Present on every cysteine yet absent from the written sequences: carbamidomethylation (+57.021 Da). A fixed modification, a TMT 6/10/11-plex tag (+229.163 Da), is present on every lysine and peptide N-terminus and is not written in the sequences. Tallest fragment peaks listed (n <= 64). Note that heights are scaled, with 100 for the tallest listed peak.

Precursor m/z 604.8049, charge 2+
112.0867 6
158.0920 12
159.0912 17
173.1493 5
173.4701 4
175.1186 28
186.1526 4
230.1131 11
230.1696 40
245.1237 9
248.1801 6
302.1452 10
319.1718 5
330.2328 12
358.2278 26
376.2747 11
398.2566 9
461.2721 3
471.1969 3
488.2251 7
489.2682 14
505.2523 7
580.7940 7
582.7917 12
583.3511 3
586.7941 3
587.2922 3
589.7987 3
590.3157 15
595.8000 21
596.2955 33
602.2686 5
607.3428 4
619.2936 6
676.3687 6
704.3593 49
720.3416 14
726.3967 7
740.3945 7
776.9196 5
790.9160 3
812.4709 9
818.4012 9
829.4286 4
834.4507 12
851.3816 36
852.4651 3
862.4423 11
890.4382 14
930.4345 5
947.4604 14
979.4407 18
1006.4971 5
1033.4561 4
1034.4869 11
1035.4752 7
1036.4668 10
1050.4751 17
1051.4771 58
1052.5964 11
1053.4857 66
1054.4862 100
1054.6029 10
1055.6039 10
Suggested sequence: QMTNWGSR, probability 99%
Mods: only the fixed ones
Precursor mass error: -1.5 ppm
Share of listed intensity explained: 49%
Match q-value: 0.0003
Species: Chaetomium thermophilum
Peak annotations:
ion	m/z
imm. R-NH3	112.0867
y1-NH3	158.0920
imm. W	159.0912
y1	175.1186
cleaved tag	230.1696
y2-NH3	245.1237
y3-NH3	302.1452
y3	319.1718
a1	330.2328
b1	358.2278
a2	461.2721
y4-NH3	488.2251
b2	489.2682
y4	505.2523
b3	590.3157
p-H2O(2+)	595.8000
p-NH3(2+)	596.2955
y5-NH3	602.2686
y5	619.2936
a4	676.3687
b4	704.3593
y6	720.3416
y7	851.3816
a5	862.4423
b5	890.4382
b6-NH3	930.4345
b6	947.4604
a7	1006.4971
b7	1034.4869

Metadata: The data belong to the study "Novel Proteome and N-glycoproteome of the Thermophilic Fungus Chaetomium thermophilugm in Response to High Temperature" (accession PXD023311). Sample source (organism): Thermochaetoides thermophila. Conditions of this sample: strain: CGMCC 3.17990; material: mycelium; medium: CCM medium; time: 3 days growth; temperature: 30, 50 and 55 °C mixed in one TMT set; fraction: 4. Cleaved with trypsin. Instrument: Q Exactive Plus; fragmentation: HCD.